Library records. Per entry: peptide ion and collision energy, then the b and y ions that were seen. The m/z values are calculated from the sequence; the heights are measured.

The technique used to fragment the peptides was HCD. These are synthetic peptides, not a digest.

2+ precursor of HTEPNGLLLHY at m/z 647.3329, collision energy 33
182.081 ... 8.0 [y1+]
239.114 ... 49.0 [b2+]
319.140 ... 100.0 [y2+]
368.156 ... 16.0 [b3+]
375.182 ... 5.0 [b7++]
431.725 ... 2.0 [b8++]
432.224 ... 18.0 [y3+]
463.758 ... 2.0 [y8++]
488.267 ... 1.0 [b9++]
545.308 ... 11.0 [y4+]
556.796 ... 12.0 [b10++]
579.252 ... 3.0 [b5+]
636.274 ... 10.0 [b6+]
715.414 ... 6.0 [y6+]
749.358 ... 23.0 [b7+]
829.457 ... 4.0 [y7+]
862.442 ... 38.0 [b8+]
926.509 ... 35.0 [y8+]
975.526 ... 51.0 [b9+]
1055.552 ... 8.0 [y9+]
1156.600 ... 13.0 [y10+]

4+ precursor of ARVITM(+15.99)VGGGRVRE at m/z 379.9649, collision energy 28
228.146 ... 7.0 [b2+]
271.176 ... 5.0 [b5++]
327.214 ... 18.0 [b3+]
337.191 ... 7.0 [y6++]
344.694 ... 4.0 [b6++]
359.854 ... 2.0 [y10+++]
365.701 ... 100.0 [y7++]
403.230 ... 2.0 [y3+]
415.236 ... 91.0 [y8++]
440.298 ... 24.0 [b4+]
457.266 ... 10.0 [b13+++]
488.753 ... 25.0 [y9++]
539.277 ... 8.0 [y10++]
541.346 ... 13.0 [b5+]
688.381 ... 6.0 [b6+]

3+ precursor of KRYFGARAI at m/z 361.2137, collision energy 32
132.102 ... 4.0 [y1+]
203.139 ... 3.0 [y2+]
224.637 ... 1.0 [b3++]
285.203 ... 2.0 [b2+]
359.240 ... 11.0 [y3+]
362.200 ... 1.0 [b6++]
430.277 ... 24.0 [y4+]
440.251 ... 5.0 [b7++]
448.267 ... 1.0 [b3+]
477.269 ... 38.0 [y8++]
487.299 ... 100.0 [y5+]
634.367 ... 15.0 [y6+]
723.394 ... 2.0 [b6+]
797.430 ... 6.0 [y7+]

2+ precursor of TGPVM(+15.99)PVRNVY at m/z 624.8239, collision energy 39
159.076 ... 6.0 [b2+]
182.081 ... 7.0 [y1+]
256.129 ... 16.0 [b3+]
355.198 ... 7.0 [b4+]
374.211 ... 3.0 [y6++]
502.233 ... 1.0 [b5+]
545.789 ... 1.0 [y9++]
551.294 ... 11.0 [y4+]
650.362 ... 5.0 [y5+]
747.415 ... 100.0 [y6+]
894.450 ... 16.0 [y7+]
968.498 ... 1.0 [b9+]
993.519 ... 5.0 [y8+]